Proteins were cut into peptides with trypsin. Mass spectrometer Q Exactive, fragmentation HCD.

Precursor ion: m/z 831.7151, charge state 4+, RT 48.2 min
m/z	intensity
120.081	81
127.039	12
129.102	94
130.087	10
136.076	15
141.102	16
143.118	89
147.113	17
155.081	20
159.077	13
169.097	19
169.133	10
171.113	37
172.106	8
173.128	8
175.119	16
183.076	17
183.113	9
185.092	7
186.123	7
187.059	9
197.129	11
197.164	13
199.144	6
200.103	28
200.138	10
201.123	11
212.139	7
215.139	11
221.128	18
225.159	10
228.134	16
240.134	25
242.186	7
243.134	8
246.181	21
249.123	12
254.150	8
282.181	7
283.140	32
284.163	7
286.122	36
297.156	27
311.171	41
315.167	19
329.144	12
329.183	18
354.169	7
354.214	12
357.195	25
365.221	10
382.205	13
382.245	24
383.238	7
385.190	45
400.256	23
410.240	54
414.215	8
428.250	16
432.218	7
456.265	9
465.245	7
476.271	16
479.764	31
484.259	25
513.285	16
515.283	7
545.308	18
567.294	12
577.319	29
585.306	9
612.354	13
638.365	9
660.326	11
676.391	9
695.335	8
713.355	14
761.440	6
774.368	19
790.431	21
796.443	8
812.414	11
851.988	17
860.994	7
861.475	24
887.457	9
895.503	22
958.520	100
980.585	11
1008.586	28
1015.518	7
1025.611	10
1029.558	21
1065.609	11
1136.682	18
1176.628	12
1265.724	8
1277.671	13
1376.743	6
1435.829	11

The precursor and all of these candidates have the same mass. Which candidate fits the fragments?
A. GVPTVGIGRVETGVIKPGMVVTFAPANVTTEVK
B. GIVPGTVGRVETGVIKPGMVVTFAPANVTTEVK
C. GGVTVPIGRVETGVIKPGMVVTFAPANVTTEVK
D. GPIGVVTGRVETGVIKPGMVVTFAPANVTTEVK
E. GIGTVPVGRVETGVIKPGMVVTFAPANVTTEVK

Answer: E
A count of matched b and y ions gives 17 for A, 17 for B, 17 for C, 17 for D and 20 for E.

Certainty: 99%
Fragment assignments:
120.081  F immonium
129.102  y1-H2O
130.087  y1-NH3
143.118  a2
147.113  y1
171.113  b2
200.138  a3
228.134  b3
240.134  int APA
246.181  y2
254.150  int PVG
283.140  int PAN
286.122  int PGM
297.156  int NVT-H2O
311.171  b4-H2O
315.167  int NVT
329.183  b4
385.190  int PGMV
400.256  a5
410.240  b5-H2O
414.215  int KPGM
428.250  b5
476.271  y4
479.764  y9²⁺
484.259  int PGMVV
515.283  y10²⁺
577.319  y5
585.306  int PGMVVT
638.365  int PVGRVE
676.391  y6
790.431  y7
861.475  y8
958.520  y9
1029.558  y10
1065.609  b11
1176.628  y11
1277.671  y12
1376.743  y13
1435.829  b15